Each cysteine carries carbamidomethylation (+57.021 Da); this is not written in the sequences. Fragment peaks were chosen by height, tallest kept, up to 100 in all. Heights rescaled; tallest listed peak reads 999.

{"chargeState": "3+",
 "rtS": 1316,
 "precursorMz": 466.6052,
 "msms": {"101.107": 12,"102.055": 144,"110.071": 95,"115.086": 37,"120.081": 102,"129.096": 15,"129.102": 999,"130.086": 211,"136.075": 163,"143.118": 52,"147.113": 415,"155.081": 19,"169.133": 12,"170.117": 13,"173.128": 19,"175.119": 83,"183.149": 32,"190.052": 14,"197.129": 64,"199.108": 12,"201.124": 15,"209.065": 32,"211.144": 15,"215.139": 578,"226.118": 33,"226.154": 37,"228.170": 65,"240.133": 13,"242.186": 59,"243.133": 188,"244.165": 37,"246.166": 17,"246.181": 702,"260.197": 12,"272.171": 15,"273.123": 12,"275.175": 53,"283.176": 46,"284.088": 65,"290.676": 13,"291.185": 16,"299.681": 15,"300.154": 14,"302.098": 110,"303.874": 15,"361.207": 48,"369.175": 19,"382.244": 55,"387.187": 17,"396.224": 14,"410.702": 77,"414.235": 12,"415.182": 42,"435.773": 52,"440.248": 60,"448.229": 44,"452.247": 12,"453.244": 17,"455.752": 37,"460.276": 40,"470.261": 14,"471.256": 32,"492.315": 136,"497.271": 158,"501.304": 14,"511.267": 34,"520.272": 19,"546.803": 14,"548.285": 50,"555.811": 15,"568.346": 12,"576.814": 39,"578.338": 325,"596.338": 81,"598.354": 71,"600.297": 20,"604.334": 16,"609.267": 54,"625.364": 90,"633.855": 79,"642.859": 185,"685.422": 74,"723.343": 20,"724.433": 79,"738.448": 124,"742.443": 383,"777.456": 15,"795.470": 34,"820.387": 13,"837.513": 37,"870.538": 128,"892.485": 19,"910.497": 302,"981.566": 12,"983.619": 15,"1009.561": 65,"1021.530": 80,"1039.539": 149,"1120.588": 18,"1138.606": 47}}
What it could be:
1. LEGDLKGPKVDVK - 99%
Modifications: none | Formula: C62H108N16O20 | Theoretical neutral mass: 1396.7926 Da | Error: +0.9 ppm | Backbone bonds with an ion: 11 of 12 | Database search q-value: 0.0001 | From protein: Neuroblast differentiation-associated protein AHNAK (AHNAK, Q09666) | Organism: Homo sapiens | Measured neutral mass: 1396.794 Da | Residues the ladder does not order: P8-K9
Fragment annotation: imm K at 101.11, imm E at 102.06, y1-H2O at 129.10, y1-NH3 at 130.09, y1 at 147.11, internal-GP at 155.08, a2 at 215.14, internal-PK at 226.15, y2-H2O at 228.17, internal-LK at 242.19, b2 at 243.13, y2 at 246.18, internal-KGP at 283.18, internal-EGD-H2O at 284.09, b3 at 300.15, internal-EGD at 302.10, y3 at 361.21, internal-GPKV at 382.24, a4 at 387.19, internal-GDLK at 414.24, b4 at 415.18, y8²⁺ at 435.77, internal-PKVD at 440.25, y4 at 460.28, y9²⁺ at 492.32, b11²⁺ at 576.81, y11²⁺ at 578.34, y12-H2O²⁺ at 633.86, y12²⁺ at 642.86, y6 at 685.42, y7-H2O at 724.43, y7 at 742.44, y8 at 870.54, y9 at 983.62

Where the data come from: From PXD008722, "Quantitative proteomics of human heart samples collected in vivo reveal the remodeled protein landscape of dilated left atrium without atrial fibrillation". organism=Homo sapiens. Sample details: material: right atrium biopsy; clinical group: mitral valve regurgitation; fraction: 2. For digestion, trypsin was used. Data were collected with HCD fragmentation on Q Exactive.